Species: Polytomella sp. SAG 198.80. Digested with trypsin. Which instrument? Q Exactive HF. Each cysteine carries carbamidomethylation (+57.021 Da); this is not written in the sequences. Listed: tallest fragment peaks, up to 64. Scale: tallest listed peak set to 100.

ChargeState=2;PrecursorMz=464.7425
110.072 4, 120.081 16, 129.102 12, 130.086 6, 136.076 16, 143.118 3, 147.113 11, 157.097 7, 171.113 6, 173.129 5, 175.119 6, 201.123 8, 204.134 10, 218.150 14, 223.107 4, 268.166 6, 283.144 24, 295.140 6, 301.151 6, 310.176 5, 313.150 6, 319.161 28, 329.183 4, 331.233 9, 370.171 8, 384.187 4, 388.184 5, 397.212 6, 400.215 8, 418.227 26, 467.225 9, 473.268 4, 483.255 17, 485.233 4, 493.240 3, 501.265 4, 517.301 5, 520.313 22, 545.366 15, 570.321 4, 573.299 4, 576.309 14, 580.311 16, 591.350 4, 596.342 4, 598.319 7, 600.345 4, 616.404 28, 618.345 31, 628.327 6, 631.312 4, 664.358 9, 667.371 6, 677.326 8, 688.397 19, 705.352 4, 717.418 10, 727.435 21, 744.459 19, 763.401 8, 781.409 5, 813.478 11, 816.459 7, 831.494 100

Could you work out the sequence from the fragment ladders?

At charge 2+, a precursor m/z of 464.7425 gives a neutral mass of 927.470 Da.

y series (read from the C-terminus; start 19.018, water plus a proton):
y1 147.113: +128.095 = K
y2 204.134: +57.021 = G
y3 319.161: +115.027 = a mass that would fit D
y4 418.227: +99.066 = V
y5 517.301: +99.074 = V
y6 618.345: +101.044 = T
y7 781.409: +163.064 = Y
Gap from the last y ion to MH+: 147.07 = F

Combined: FYTVV{115.027}GK. These steps give only the mass of each gap.

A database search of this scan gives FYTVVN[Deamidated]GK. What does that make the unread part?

- N[Deamidated]: calculated 115.027, observed 115.027
The whole peptide comes to 927.470 Da, against 927.470 measured.

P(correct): 99%
Ions assigned: y1+ (147.113), y2+ (204.134), y3+ (319.161), y4+ (418.227), y5+ (517.301), y6+ (618.345), y7+ (781.409), y1-H2O+ (129.102), y1-NH3+ (130.086), y3-H2O+ (301.151), y7-H2O+ (763.401), b4-H2O+ (493.240), a2+ (283.144), imm. F (120.081), imm. Y (136.076)